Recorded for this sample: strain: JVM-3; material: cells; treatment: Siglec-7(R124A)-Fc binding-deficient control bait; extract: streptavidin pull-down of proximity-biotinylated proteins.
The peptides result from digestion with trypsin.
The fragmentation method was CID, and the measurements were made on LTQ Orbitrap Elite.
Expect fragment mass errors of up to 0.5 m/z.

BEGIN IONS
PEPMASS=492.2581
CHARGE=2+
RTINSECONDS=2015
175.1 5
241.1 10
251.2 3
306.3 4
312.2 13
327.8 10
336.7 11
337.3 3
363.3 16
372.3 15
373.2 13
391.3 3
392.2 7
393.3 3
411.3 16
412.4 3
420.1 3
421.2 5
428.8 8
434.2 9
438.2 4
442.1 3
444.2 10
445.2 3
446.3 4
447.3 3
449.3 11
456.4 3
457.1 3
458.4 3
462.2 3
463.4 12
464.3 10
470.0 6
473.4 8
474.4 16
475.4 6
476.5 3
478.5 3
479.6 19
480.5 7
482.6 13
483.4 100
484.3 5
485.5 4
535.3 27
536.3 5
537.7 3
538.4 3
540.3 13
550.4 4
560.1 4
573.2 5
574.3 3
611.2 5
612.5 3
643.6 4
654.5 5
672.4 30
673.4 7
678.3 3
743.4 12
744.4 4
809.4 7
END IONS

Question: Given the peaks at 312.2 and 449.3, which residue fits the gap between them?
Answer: A residue mass of 137.1, that of histidine (H), matches the observed gap of 137.1.

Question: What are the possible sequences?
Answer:
* [+27.9949]-VIAHTQMR (0.90)

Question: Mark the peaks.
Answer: {"175.1": "y1", "306.3": "y2", "434.2": "y3", "535.3": "y4", "672.4": "y5", "336.7": "y5++", "743.4": "y6", "372.3": "y6++", "428.8": "y7++", "241.1": "b2", "312.2": "b3", "449.3": "b4", "550.4": "b5", "809.4": "b7", "421.2": "a4", "483.4": "precursor-H2O++", "536.3": "y4 isotope", "673.4": "y5 isotope", "744.4": "y6 isotope"}

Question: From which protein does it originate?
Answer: Large ribosomal subunit protein uL3 (RPL3, P39023), residues 162 to 169.

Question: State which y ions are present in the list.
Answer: y1, y2, y3, y4, y5, y6 and y7.